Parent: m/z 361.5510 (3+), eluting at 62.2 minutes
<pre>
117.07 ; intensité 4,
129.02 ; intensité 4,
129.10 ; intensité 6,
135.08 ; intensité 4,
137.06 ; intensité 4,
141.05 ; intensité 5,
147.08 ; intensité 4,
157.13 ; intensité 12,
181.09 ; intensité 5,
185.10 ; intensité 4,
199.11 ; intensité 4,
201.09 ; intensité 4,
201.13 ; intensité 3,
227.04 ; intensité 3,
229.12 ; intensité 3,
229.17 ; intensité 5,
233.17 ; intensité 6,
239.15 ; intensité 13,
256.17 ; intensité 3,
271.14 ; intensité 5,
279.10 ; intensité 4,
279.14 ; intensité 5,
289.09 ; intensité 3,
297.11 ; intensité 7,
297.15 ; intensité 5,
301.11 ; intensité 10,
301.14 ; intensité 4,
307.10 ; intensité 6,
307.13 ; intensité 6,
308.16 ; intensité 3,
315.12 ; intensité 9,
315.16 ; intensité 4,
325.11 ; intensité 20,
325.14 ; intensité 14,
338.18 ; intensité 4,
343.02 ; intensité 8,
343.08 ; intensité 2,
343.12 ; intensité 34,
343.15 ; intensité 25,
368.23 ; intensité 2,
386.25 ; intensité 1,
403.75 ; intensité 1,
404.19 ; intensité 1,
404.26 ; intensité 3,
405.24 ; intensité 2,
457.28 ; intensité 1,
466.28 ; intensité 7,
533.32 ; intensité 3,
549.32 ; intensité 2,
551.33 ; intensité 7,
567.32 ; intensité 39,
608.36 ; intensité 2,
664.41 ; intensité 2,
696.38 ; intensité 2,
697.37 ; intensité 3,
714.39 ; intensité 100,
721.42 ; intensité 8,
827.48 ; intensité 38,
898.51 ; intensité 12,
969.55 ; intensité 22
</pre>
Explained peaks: y2 338.18; y3 466.28; y4 567.32; y5 714.39; y6 827.48; y7 898.51; y8 969.55; b3 256.17; y4-H2O 549.32; y5-H2O 696.38; y5-NH3 697.37; y6-H2O++ 405.24; a2 157.13; internal TKR 386.25; internal FTKR 533.32
Plausible peptides:
1. IAALFTKRY (confident)
Modifications: none; Precursor mass error: +2.5 ppm; Explained intensity: 47%; Cleavages seen: 7 of 8; Protein's organism: Homo sapiens; Neutral mass: 1081.631 Da

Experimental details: The sample was prepared from Homo sapiens. These are peptides measured without any protease digest. MS used: Orbitrap Ascend.